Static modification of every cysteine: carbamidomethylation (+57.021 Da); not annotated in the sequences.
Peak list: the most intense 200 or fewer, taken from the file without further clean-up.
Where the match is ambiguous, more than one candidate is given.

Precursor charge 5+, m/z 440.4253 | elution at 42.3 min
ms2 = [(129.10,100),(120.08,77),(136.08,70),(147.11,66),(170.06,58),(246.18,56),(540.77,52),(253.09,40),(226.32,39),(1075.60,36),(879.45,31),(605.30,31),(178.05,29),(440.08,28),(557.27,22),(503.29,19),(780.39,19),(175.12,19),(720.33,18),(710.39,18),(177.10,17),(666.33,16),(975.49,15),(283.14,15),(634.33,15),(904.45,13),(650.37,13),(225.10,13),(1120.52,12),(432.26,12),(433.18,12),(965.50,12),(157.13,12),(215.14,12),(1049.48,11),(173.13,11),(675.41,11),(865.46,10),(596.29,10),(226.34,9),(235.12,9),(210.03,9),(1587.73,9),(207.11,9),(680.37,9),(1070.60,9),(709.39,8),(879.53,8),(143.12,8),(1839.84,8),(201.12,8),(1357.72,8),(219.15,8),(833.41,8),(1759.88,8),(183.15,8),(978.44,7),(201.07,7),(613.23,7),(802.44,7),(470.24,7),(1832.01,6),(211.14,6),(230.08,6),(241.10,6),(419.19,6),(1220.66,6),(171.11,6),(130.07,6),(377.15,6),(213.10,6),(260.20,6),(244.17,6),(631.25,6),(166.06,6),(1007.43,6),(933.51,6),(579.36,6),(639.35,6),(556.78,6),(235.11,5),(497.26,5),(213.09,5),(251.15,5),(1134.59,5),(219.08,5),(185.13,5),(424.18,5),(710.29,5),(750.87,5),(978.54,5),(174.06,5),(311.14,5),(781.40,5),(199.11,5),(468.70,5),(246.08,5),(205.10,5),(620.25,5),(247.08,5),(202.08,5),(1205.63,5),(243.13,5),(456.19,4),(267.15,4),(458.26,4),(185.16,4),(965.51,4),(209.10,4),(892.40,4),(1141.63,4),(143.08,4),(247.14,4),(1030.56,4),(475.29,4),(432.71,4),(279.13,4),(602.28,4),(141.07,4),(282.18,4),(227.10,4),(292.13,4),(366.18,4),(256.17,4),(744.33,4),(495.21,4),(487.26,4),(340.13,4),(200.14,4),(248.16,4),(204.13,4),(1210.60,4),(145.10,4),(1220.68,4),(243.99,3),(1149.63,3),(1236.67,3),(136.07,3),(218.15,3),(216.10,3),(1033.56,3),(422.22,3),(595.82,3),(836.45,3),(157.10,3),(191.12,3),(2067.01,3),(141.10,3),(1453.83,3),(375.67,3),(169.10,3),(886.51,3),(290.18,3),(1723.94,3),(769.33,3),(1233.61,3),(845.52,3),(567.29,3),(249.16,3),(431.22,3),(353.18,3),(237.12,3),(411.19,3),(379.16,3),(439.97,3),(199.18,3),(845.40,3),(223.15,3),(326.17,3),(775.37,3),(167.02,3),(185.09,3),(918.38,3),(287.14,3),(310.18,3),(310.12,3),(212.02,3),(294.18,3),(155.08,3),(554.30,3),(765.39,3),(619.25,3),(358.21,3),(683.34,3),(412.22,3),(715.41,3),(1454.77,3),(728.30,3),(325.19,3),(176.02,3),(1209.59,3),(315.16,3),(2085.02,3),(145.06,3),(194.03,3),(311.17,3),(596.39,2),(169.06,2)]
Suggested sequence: IDHSGFSPHAAIYSTRPDVK [fairly high, 90%]
Modifications: none; Calculated mass: 2197.0916 Da; Error: -0.7 ppm; Share of listed intensity explained: 28%; Bond coverage: 13 of 19; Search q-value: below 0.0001; Protein: Gamma-adducin (Add3, Q62847); Residues: 208-227; Protein's organism: Rattus norvegicus; Observed mass: 2197.090 Da
Identified fragments: 147.11: y(1), 246.18: y(2), 458.26: y(4), 715.41: y(6), 358.21: y(6)++, 802.44: y(7), 965.50: y(8), 1149.63: y(10), 1220.66: y(11), 1357.72: y(12), 1454.77: y(13), 2085.02: y(19), 366.18: b(3), 744.33: b(7), 978.44: b(9), 1049.48: b(10), 1120.52: b(11), 1233.61: b(12), 129.10: y(1)-H2O, 2067.01: y(19)-H2O, 201.12: a(2), 256.17: int. AAI, 292.13: int. SGF, 340.13: int. DHS, 379.16: int. SGFS, 470.24: int. TRPD, 120.08: immonium F, 136.08: immonium Y

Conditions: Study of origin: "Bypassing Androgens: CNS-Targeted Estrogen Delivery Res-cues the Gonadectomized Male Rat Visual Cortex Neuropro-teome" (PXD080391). This one is from Rattus norvegicus. Recorded for this sample: strain: Brown Norway; material: visual cortex. The proteins had been digested by trypsin. Source instrument: Orbitrap Exploris 480.